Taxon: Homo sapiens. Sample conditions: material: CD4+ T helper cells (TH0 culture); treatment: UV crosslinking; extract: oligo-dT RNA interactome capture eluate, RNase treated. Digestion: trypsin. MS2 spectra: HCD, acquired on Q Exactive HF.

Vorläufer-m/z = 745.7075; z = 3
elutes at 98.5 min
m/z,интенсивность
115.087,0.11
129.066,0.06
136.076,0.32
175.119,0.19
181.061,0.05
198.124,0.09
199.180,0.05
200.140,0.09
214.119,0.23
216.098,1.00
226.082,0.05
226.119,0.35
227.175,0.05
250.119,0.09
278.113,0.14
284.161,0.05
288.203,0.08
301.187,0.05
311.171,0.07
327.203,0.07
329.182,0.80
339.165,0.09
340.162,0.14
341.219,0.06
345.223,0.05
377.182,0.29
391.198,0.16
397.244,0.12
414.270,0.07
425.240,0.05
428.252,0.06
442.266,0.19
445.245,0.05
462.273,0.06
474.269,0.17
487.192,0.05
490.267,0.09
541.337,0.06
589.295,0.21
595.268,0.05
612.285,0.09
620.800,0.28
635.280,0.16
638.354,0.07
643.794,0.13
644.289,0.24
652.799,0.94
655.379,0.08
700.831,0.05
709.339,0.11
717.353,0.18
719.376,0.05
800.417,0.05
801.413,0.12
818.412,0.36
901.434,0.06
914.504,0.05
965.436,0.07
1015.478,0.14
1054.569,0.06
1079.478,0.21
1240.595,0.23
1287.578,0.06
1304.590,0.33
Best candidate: TNLIVNYLPQNM(+15.99)TQDE(+57.02)LR
Estimated confidence: medium
Matched peaks: [(216.098, "b2"), (652.799, "y10²⁺"), (329.182, "b3"), (226.119, "internal-PQ"), (1304.590, "y10"), (136.076, "immonium Y"), (377.182, "internal-VNY"), (620.800, "y10-CH4SO²⁺"), (644.289, "y10-NH3²⁺"), (1240.595, "y10-CH4SO"), (214.119, "internal-VN"), (1079.478, "y8"), (589.295, "y4"), (175.119, "y1"), (442.266, "b4"), (717.353, "y5"), (474.269, "y3"), (391.198, "internal-NYL"), (340.162, "internal-PQN"), (278.113, "internal-NY"), (1015.478, "y8-CH4SO"), (643.794, "y10-H2O²⁺"), (801.413, "b7-NH3"), (709.339, "y11²⁺"), (490.267, "internal-IVNY"), (250.119, "internal-NY-CO"), (198.124, "internal-PQ-CO"), (655.379, "b6"), (288.203, "y2"), (311.171, "b3-H2O"), (327.203, "internal-IVN"), (638.354, "b6-NH3"), (965.436, "y7"), (414.270, "a4"), (341.219, "internal-NLI"), (541.337, "b5"), (901.434, "y7-CH4SO"), (595.268, "y9-H2O²⁺"), (199.180, "internal-LI-CO"), (227.175, "internal-LI"), (425.240, "b4-NH3"), (301.187, "a3"), (700.831, "y11-NH3²⁺"), (914.504, "b8-NH3")]